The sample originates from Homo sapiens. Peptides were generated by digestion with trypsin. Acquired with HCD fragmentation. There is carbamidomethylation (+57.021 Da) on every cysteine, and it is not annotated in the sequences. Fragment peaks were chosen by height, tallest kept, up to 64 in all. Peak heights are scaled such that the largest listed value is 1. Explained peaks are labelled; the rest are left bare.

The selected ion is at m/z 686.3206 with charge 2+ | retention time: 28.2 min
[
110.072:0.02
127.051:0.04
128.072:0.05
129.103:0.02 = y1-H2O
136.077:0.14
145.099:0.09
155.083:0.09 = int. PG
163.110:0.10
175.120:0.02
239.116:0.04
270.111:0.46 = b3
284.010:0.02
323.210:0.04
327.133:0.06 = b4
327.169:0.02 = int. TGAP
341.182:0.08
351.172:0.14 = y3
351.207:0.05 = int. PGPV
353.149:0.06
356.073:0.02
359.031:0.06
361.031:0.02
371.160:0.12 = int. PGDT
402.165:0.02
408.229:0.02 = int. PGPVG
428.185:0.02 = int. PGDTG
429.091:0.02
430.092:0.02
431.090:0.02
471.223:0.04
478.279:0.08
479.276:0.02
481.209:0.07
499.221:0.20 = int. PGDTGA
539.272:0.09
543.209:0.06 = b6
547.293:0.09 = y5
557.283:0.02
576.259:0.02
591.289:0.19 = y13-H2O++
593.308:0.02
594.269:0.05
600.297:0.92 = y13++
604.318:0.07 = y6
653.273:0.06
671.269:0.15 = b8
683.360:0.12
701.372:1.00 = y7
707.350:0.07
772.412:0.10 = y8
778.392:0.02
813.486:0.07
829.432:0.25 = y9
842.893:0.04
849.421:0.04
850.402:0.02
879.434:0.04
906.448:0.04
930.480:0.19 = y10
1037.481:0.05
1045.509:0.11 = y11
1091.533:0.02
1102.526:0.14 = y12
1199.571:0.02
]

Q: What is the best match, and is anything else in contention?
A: {"GDPGDTGAPGPVGM(ox)K": "99%"}

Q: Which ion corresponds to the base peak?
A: That's y7 at m/z 701.372, in other words the last 7 residues (PGPVGMK), charge 1+.